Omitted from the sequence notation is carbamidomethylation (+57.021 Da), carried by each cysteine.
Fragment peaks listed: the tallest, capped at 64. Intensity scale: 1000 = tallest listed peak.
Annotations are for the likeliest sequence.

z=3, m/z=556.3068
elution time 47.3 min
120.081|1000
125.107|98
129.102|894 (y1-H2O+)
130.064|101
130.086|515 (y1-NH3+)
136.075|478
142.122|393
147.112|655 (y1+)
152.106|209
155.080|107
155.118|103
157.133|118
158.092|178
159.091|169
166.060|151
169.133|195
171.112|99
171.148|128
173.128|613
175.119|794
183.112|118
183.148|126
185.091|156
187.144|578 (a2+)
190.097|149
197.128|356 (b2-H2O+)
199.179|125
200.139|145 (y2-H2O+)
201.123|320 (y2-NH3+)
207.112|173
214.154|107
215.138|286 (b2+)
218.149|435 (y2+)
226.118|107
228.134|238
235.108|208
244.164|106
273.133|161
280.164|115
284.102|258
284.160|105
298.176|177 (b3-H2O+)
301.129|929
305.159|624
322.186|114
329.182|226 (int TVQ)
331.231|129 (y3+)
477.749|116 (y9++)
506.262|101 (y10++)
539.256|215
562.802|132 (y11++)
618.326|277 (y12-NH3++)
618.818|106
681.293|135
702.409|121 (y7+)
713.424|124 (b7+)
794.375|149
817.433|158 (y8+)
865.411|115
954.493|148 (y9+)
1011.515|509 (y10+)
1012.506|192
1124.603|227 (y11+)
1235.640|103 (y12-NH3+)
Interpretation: LTTVQIGHDNSGLLAK
Confidence: 99%
Modified residues: none; Molecular formula: C72H123N21O24; Mass error: -3.8 ppm; Matched intensity: 41%; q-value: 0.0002; Organism: Mus musculus; Precursor neutral mass: 1665.899 Da; Residues the ladder does not order: L1-T2, T3-Q5, N10-L13

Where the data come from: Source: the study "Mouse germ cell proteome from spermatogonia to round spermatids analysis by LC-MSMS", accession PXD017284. The biological material was derived from Mus musculus. The sample: material: male germ cells; fraction: fraction 4. The proteins had been digested by trypsin. Instrument: Q Exactive HF, HCD.